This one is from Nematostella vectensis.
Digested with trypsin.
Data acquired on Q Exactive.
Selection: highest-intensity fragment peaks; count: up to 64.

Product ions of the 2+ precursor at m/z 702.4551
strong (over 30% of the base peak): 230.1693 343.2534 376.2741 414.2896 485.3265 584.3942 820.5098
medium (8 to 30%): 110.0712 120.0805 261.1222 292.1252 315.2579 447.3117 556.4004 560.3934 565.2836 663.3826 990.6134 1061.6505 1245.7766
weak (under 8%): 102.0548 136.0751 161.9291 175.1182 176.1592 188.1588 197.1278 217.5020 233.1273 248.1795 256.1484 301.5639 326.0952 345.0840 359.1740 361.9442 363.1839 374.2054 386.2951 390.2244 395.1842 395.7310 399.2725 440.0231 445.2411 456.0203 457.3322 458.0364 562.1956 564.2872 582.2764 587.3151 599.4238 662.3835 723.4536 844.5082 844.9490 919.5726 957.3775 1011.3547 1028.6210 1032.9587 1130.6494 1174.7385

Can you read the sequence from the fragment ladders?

With a charge of 2+, the precursor at m/z 702.4551 amounts to 1402.896 Da as a neutral molecule.

y series | from C-terminus | start H2O + H+ (19.018):
y1 376.2741: +357.2563 = K(+229.16)
y2 447.3117: +71.0376 = A
y3 560.3934: +113.0817 = L/I
y4 723.4536: +163.0602 = Y
y5 820.5098: +97.0562 = P
y6 919.5726: +99.0628 = V
y7 990.6134: +71.0408 = A
y8 1061.6505: +71.0371 = A
Step from the final y ion to the whole peptide (MH+): 342.25 = L/I with the terminal +229.16

Stepping through the b ions from the N-terminus, beginning from a proton (1.007):
b1 343.2534: +342.2461 = L/I with the terminal +229.16
b2 414.2896: +71.0362 = A
b3 485.3265: +71.0369 = A
b4 584.3942: +99.0677 = V
b6 844.5082: +260.1140 = a mass that would fit L/I + M(+15.99), or P + Y
b8 1028.6210: +184.1128 = a mass that would fit A + L/I
Beyond the last b ion, up to the whole peptide (MH+, less water): 357.27 = K(+229.16)

Matched to [TMT6plex]-LAAVPYLAK[TMT6plex], 1402.895 Da calc. These steps cannot tell L from I.

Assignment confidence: confident
Matched peaks:
* 136.0751 = imm(Y)
* 197.1278 = int(VP)
* 230.1693 = whole tag
* 233.1273 = int(PY-CO)
* 261.1222 = int(PY)
* 315.2579 = a1
* 343.2534 = b1
* 374.2054 = int(PYL)
* 376.2741 = y1
* 386.2951 = a2
* 414.2896 = b2
* 445.2411 = int(PYLA)
* 447.3117 = y2
* 457.3322 = a3
* 485.3265 = b3
* 556.4004 = a4
* 560.3934 = y3
* 584.3942 = b4
* 723.4536 = y4
* 820.5098 = y5
* 844.5082 = b6
* 919.5726 = y6
* 990.6134 = y7
* 1028.6210 = b8
* 1061.6505 = y8